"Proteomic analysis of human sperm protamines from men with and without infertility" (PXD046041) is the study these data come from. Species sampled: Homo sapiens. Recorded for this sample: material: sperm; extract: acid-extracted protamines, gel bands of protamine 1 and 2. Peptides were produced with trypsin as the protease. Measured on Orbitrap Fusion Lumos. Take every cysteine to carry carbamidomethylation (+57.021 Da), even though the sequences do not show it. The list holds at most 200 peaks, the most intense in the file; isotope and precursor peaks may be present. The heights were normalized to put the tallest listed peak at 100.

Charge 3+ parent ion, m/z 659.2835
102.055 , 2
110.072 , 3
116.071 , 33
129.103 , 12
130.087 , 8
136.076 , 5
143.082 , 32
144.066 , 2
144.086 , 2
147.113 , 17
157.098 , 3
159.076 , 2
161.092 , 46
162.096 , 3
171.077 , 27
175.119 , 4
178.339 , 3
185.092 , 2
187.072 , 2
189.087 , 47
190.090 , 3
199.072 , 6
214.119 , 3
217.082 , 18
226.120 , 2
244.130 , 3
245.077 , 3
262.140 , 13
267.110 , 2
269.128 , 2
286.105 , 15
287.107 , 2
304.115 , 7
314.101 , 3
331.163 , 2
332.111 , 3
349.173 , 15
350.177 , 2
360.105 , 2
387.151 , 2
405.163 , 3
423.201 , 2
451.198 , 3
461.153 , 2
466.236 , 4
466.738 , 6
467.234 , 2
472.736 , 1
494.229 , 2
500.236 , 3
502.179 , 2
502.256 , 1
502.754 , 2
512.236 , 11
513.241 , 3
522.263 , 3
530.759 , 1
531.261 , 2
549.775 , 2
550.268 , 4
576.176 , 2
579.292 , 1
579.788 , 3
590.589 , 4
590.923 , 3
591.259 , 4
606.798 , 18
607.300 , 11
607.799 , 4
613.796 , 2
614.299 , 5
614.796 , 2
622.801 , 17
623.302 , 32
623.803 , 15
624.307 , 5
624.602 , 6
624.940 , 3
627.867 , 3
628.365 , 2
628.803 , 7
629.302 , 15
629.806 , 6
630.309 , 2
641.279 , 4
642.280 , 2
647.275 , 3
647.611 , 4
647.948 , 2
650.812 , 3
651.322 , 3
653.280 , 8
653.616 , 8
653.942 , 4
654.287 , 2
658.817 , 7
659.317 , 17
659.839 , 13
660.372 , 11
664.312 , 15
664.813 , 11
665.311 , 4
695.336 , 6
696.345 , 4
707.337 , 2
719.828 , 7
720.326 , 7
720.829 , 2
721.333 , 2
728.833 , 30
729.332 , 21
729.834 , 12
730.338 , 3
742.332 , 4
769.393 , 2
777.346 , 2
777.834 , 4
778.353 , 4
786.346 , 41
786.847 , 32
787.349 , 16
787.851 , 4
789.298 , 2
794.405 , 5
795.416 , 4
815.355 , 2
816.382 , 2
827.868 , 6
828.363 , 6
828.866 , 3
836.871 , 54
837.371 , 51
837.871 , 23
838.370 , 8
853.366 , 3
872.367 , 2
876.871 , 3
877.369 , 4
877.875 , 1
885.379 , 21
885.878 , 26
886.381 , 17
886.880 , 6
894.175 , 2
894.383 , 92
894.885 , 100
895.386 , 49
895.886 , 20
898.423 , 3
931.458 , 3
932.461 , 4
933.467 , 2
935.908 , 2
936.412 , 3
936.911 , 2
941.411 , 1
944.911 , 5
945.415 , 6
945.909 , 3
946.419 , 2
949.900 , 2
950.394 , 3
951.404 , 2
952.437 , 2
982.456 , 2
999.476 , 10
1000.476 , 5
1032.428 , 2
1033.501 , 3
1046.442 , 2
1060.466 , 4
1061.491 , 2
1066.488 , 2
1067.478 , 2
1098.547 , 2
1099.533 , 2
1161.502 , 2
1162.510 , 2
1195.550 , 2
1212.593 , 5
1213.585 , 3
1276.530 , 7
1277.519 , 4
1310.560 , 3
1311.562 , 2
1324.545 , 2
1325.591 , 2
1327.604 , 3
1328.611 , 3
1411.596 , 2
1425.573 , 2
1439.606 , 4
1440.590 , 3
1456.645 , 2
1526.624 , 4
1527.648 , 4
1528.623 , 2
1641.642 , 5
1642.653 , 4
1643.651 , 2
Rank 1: STDTDEDNVTRTEYSDK
ID confidence: confident
PTMs: none
Elemental formula: C78H122N22O38
Theoretical neutral mass: 1974.8290 Da
Error: -0.2 ppm
Intensity explained: 69%
Bond coverage: 16 of 16
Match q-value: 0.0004
Species: Homo sapiens
Fragment ions: 894.885 [y15++ isotope], 894.383 [y15++], 836.871 [y14++], 837.371 [y14++ isotope], 895.386 [y15++ 2nd isotope], 189.087 [b2], 161.092 [a2], 786.346 [y13++], 786.847 [y13++ isotope], 728.833 [y12++], 171.077 [b2-H2O], 885.878 [y15-NH3++], 837.871 [y14++ 2nd isotope], 729.332 [y12++ isotope], 885.379 [y15-H2O++], 895.886 [y15++ 3rd isotope], 217.082 [internal TD], 606.798 [y10++], 147.113 [y1], 886.381 [y15-NH3++ isotope], 787.349 [y13++ 2nd isotope], 349.173 [y3], 286.105 [b3-H2O], 664.312 [y11++], 262.140 [y2], 729.834 [y12++ 2nd isotope], 129.103 [y1-H2O], 664.813 [y11++ isotope], 512.236 [y4], 607.300 [y10++ isotope], 999.476 [y8], 838.370 [y14++ 3rd isotope], 653.280 [parent-H2O+++], 130.087 [y1-NH3], 653.616 [parent-H2O+++ isotope], 719.828 [y12-H2O++], 720.326 [y12-H2O++ isotope], 304.115 [b3], 827.868 [y14-H2O++], 945.415 [y16++ isotope], 828.363 [y14-H2O++ isotope], 886.880 [y15-NH3++ 2nd isotope], 199.072 [internal TD-H2O], 1000.476 [y8 isotope], 944.911 [y16++], 136.076 [immonium Y], 1212.593 [y10], 787.851 [y13++ 3rd isotope], 742.332 [y6], 777.834 [y13-NH3++], 607.799 [y10++ 2nd isotope], 665.311 [y11++ 2nd isotope], 641.279 [y5], 245.077 [internal DE], 162.096 [a2 isotope], 332.111 [internal DTD], 214.119 [internal NV], 513.241 [y4 isotope], 190.090 [b2 isotope], 898.423 [y7], 244.130 [y2-H2O], 1327.604 [y11], 730.338 [y12++ 3rd isotope], 314.101 [internal DTD-H2O], 828.866 [y14-H2O++ 2nd isotope], 405.163 [b4], 936.412 [y16-H2O++ isotope], 945.909 [y16++ 2nd isotope], 1328.611 [y11 isotope], 982.456 [y8-NH3], 549.775 [y9++], 461.153 [internal DTDE], 935.908 [y16-H2O++], 1098.547 [y9], 287.107 [b3-H2O isotope], 777.346 [y13-H2O++], 946.419 [y16++ 3rd isotope], 102.055 [immonium E], 331.163 [y3-H2O], 494.229 [y4-H2O], 350.177 [y3 isotope], 387.151 [b4-H2O], 360.105 [internal DED], 502.179 [b5-H2O], 720.829 [y12-H2O++ 2nd isotope], 642.280 [y5 isotope], 721.333 [y12-H2O++ 3rd isotope], 936.911 [y16-H2O++ 2nd isotope]